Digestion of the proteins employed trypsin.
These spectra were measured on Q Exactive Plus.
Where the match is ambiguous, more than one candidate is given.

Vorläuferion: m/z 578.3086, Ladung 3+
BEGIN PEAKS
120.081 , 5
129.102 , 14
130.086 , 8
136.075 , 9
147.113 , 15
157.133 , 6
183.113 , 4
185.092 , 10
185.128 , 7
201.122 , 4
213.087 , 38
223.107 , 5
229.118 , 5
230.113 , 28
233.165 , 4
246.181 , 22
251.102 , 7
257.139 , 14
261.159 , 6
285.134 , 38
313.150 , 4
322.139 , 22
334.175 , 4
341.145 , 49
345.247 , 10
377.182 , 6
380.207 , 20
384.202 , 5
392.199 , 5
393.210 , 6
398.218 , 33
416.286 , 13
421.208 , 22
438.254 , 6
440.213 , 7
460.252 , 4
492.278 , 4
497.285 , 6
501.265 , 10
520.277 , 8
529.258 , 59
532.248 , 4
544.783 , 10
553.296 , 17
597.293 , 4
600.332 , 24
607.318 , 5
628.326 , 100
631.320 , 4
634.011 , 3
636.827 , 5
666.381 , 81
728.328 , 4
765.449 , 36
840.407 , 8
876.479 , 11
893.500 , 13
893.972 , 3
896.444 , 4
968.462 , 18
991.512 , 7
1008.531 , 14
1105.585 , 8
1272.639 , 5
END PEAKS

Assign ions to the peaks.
{"y1 +K": 147.113, "y2 +V": 246.181, "y3 +V": 345.247, "y4 +A": 416.286, "y6 +SY": 666.381, "y7 +V": 765.449, "y8 +Q": 893.500, "y9 +D": 1008.531, "y10 +P": 1105.585, "y10++": 553.296, "b2 +HF": 285.134, "b3 +L": 398.218, "b4 +M": 529.258, "b5 +V": 628.326, "b7 +PD": 840.407, "b8 +Q": 968.462, "y1-H2O": 129.102, "y1-NH3": 130.086, "y8-NH3": 876.479, "y8-H2O++": 438.254, "y9-NH3": 991.512, "y10-NH3++": 544.783, "b3-H2O": 380.207, "a2": 257.139, "a4": 501.265, "a5": 600.332, "internal PD-CO": 185.092, "internal PD": 213.087, "internal SY-CO": 223.107, "internal FL-CO": 233.165, "internal SY": 251.102, "internal FL": 261.159, "internal SYA": 322.139, "internal YAV": 334.175, "internal PDQ": 341.145, "internal FLM": 392.199, "internal VSYA": 421.208, "internal VPDQ": 440.213, "F immonium": 120.081, "Y immonium": 136.075}

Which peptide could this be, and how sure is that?
HFLMVPDQVSYAVVK
Match probability: 0.99

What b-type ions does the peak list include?
b2, b3, b4, b5, b7 and b8.